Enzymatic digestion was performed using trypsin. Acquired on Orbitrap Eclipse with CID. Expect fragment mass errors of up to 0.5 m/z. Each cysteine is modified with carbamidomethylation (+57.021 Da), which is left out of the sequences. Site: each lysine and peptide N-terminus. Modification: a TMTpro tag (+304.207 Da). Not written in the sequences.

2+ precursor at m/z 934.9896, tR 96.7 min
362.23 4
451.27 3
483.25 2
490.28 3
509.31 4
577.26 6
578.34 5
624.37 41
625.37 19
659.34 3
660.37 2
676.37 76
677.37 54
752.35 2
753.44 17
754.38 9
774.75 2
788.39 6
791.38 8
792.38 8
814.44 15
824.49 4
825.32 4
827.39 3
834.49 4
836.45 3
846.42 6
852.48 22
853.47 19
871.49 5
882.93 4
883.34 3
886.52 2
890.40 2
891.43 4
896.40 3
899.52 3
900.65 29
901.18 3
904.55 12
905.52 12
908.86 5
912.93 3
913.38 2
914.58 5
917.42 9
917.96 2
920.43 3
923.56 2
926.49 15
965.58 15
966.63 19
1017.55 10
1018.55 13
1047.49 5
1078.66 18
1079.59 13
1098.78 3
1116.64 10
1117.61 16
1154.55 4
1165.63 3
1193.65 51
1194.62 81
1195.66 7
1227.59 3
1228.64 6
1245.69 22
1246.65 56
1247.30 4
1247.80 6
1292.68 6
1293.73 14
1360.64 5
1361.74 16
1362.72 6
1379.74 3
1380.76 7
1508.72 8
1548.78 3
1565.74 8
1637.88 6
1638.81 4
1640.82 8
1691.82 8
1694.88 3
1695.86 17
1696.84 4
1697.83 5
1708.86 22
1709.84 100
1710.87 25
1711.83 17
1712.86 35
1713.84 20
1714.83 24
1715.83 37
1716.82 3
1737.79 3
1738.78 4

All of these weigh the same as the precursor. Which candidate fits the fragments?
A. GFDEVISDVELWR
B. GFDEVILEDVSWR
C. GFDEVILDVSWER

C: GFDEVILDVSWER. b and y ion matches: 14 for A, 16 for B and 21 for C.

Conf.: 99%
Explained peaks: 362.23: b1; 490.28: y3; 509.31: b2; 577.26: y4; 624.37: b3; 625.37: b3 M+1; 659.34: y5-NH3; 676.37: y5; 753.44: b4; 754.38: b4 M+1; 791.38: y6; 824.49: a5; 834.49: b5-H2O; 852.48: b5; 886.52: y7-H2O; 904.55: y7; 965.58: b6; 1017.55: y8; 1078.66: b7; 1079.59: b7 M+1; 1116.64: y9; 1165.63: a8; 1193.65: b8; 1227.59: y10-H2O; 1228.64: y10-NH3; 1245.69: y10; 1292.68: b9; 1360.64: y11; 1361.74: b10-H2O; 1362.72: b10-H2O M+1; 1379.74: b10; 1565.74: b11; 1694.88: b12